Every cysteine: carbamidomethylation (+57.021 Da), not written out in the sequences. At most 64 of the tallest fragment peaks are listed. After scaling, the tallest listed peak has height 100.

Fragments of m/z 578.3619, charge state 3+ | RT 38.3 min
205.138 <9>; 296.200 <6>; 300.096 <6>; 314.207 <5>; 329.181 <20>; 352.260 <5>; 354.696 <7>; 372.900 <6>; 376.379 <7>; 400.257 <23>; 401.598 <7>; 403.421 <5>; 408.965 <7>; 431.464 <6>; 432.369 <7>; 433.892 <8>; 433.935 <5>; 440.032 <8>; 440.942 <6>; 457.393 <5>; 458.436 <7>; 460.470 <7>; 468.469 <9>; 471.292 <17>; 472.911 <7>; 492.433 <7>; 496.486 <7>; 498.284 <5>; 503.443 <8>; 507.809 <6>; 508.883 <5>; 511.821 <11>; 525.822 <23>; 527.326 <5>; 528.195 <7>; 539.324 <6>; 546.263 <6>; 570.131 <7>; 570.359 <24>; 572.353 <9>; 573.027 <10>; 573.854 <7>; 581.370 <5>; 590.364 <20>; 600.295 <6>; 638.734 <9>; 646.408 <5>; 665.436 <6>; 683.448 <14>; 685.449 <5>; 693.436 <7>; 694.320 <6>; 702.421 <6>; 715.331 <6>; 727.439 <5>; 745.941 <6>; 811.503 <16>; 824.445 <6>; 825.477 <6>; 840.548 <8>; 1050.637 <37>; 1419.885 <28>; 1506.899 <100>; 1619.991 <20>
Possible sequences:
1. LLSQLKPNGVLVAPVGK	0.99
Formula: C80H141N21O21
Theoretical neutral mass: 1732.0611 Da
Mass error: +1.6 ppm
Intensity explained: 50%
Bonds covered: 9 of 16
Protein's organism: Caulobacter vibrioides
Measured neutral mass: 1732.064 Da
Order not fixed by the main ion series: L5-K6, P7-V10, P14-K17
Assigned peaks:
296.200 → b3-H2O
314.207 → b3
329.181 → internal-LSQ
400.257 → y4
471.292 → y5
525.822 → b10++
570.359 → y6
572.353 → p-H2O+++
573.854 → b11-NH3++
646.408 → y13++
665.436 → b6-H2O
683.448 → b6
1050.637 → b10
1419.885 → y14
1506.899 → y15
1619.991 → y16

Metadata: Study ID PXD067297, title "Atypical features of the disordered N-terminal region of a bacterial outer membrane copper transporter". Organism of origin: Caulobacter vibrioides NA1000. The sample: strain: NA1000; medium: PYE. Proteolysis was carried out with trypsin. The spectra were recorded on timsTOF Pro.